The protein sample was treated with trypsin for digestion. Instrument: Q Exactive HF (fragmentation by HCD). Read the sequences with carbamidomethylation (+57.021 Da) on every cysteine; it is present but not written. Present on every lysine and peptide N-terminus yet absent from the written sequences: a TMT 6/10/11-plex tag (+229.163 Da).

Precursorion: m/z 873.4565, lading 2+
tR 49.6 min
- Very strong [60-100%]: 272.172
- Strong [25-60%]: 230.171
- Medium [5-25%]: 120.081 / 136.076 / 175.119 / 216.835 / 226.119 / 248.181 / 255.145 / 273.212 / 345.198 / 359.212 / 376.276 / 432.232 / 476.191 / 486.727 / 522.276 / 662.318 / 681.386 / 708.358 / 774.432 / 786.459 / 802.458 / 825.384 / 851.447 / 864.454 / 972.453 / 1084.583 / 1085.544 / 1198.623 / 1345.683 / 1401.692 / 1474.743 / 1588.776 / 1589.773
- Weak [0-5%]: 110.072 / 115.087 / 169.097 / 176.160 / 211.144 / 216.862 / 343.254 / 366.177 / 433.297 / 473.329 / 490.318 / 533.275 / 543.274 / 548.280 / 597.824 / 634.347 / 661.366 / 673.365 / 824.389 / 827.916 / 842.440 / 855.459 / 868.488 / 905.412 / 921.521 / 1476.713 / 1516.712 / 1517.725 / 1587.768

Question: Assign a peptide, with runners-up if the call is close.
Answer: DSTEYFIIFEPR
Chance of being right: 0.99

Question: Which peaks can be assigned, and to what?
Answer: immonium F (120.081) | immonium Y (136.076) | y1 (175.119) | intact tag (230.171) | y2-NH3 (255.145) | y2 (272.172) | b1 (345.198) | b2 (432.232) | b3 (533.275) | y4 (548.280) | y5 (661.366) | b4 (662.318) | b5 (825.384) | prec-H2O²⁺ (864.454) | y7 (921.521) | b6 (972.453) | y8 (1084.583) | b7 (1085.544) | b8 (1198.623) | b9 (1345.683) | y11 (1401.692) | b10 (1474.743)

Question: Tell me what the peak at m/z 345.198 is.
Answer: The peak at m/z 345.198 is the ion b1, which here means the first residue (D), charge 1+.